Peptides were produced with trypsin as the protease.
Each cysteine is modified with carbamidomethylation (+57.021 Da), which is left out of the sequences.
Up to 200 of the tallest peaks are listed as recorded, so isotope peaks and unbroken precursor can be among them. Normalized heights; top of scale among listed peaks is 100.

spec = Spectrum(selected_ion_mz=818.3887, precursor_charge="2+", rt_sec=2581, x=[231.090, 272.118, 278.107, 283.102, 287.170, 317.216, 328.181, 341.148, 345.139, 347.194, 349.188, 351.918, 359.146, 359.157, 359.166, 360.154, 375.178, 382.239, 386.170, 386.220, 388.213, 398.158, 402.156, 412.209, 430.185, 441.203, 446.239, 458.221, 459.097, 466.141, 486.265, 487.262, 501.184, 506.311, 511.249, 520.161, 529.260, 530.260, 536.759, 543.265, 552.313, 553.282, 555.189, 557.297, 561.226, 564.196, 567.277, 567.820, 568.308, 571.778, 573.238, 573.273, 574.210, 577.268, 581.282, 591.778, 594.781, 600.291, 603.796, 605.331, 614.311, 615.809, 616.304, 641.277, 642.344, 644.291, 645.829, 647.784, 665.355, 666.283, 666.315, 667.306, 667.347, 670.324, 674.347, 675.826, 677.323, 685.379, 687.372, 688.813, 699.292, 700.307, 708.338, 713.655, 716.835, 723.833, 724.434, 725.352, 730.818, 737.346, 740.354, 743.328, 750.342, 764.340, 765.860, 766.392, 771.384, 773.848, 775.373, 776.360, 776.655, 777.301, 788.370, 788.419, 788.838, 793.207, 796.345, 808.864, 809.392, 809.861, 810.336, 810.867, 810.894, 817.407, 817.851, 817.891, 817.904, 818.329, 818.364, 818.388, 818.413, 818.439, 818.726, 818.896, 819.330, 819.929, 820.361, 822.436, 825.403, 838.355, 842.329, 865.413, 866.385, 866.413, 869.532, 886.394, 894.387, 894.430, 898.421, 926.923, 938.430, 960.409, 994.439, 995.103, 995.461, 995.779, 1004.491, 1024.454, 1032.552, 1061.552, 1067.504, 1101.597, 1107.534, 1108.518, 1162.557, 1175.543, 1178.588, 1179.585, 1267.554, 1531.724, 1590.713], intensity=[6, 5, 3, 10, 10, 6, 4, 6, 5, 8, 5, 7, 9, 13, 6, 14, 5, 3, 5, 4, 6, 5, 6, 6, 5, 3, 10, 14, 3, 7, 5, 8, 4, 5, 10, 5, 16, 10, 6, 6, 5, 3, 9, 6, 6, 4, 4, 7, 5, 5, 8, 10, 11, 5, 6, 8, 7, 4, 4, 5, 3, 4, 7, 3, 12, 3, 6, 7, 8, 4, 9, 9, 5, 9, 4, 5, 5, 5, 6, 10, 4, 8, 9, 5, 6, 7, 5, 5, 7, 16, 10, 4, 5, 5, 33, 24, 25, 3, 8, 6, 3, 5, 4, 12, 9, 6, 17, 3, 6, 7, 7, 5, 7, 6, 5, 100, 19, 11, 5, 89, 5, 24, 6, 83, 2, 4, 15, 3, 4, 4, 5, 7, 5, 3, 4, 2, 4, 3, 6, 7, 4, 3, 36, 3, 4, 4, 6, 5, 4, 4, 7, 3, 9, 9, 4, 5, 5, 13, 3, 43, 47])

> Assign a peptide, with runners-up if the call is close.
VSGDVALEQADAFDAK
Confidence in the match: high, 99%

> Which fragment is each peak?
| m/z | ion |
|---|---|
| 341.148 | b4-H2O |
| 359.157 | b4 |
| 386.170 | int(QADA) |
| 458.221 | b5 |
| 511.249 | b6-H2O |
| 529.260 | b6 |
| 530.260 | b6 M+1 |
| 581.282 | y11-NH3^2 |
| 642.344 | b7 |
| 666.315 | y6 |
| 716.835 | y14-NH3^2 |
| 725.352 | y14^2 |
| 737.346 | y7 |
| 771.384 | b8 |
| 809.392 | precursor-H2O^2 |
| 865.413 | y8 |
| 866.413 | y8 M+1 |
| 994.439 | y9 |
| 1067.504 | b11-H2O |
| 1107.534 | y10 |
| 1178.588 | y11 |